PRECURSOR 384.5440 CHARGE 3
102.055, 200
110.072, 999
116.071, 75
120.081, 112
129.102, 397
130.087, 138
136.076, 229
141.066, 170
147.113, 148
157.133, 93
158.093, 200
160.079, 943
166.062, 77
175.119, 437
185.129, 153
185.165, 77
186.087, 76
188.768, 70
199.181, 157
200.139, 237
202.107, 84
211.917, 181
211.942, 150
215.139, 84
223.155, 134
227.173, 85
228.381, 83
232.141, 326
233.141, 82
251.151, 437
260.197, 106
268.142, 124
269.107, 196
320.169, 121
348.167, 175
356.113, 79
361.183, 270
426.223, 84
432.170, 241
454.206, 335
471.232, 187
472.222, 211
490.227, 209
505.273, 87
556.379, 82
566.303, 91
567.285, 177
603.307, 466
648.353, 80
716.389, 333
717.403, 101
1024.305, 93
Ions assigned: {"175.119": "y1", "232.141": "y2", "361.183": "y3", "490.227": "y4", "603.307": "y5", "716.389": "y6", "186.087": "b2", "158.093": "a2", "102.055": "imm. E", "110.072": "imm. H"}
Top candidate: ANLHLLEEGR
How sure: 0.99
Molecular formula: C49H82N16O16; Calculated mass: 1150.6095 Da; Mass error: +0.6 ppm; Share of listed intensity explained: 34%; Bond coverage: 7 of 9

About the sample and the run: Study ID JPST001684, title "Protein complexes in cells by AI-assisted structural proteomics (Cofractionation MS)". Material from Bacillus subtilis subsp. subtilis str. 168 was analysed. Sample conditions: strain: 168. The digesting enzyme was trypsin. The mass spectrometer used for acquisition was Q Exactive.